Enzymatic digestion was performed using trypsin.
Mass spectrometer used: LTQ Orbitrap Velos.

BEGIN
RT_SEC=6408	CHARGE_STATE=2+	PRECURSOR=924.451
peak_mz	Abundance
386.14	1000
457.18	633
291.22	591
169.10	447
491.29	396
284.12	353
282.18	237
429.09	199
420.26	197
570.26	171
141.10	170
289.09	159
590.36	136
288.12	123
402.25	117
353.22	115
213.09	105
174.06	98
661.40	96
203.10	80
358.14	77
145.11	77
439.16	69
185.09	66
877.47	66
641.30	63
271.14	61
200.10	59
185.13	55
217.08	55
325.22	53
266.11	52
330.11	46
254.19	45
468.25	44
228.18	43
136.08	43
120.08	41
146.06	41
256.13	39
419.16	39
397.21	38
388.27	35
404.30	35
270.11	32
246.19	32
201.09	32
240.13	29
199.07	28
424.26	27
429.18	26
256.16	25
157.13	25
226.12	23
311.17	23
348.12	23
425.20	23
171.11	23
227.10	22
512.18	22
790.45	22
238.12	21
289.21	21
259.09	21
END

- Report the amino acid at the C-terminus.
  Lysine, i.e. K.

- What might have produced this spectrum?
  (+42.01)-MDPALAAQMSEAVAEK(+144.10)
Conf.: 0.99
Competing matches: none close

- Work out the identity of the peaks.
  - 291.22: y1
- 420.26: y2
- 491.29: y3
- 590.36: y4
- 661.40: y5
- 790.45: y6
- 877.47: y7
- 174.06: b1
- 289.09: b2
- 386.14: b3
- 457.18: b4
- 570.26: b5
- 641.30: b6
- 402.25: y2-H2O
- 439.16: b4-H2O
- 146.06: a1
- 358.14: a3
- 429.18: a4
- 141.10: int. PA-CO
- 157.13: int. AL-CO
- 169.10: int. PA
- 171.11: int. AV
- 185.09: int. DP-CO
- 185.13: int. AL
- 199.07: int. SE-H2O
- 200.10: int. AQ
- 201.09: int. EA
- 213.09: int. DP
- 217.08: int. SE
- 256.16: int. ALA
- 270.11: int. SEA-H2O
- 271.14: int. AAQ
- 282.18: int. PAL
- 284.12: int. DPA
- 288.12: int. SEA
- 330.11: int. MSE-H2O
- 348.12: int. MSE
- 353.22: int. PALA
- 397.21: int. DPAL
- 419.16: int. MSEA
- 424.26: int. PALAA
- 145.11: tag ion

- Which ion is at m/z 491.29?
  The peak at m/z 491.29 is the ion y3, which here means the last 3 residues (AEK), charge 1+.

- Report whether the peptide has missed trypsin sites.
  There are none.

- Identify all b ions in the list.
  b1, b2, b3, b4, b5 and b6.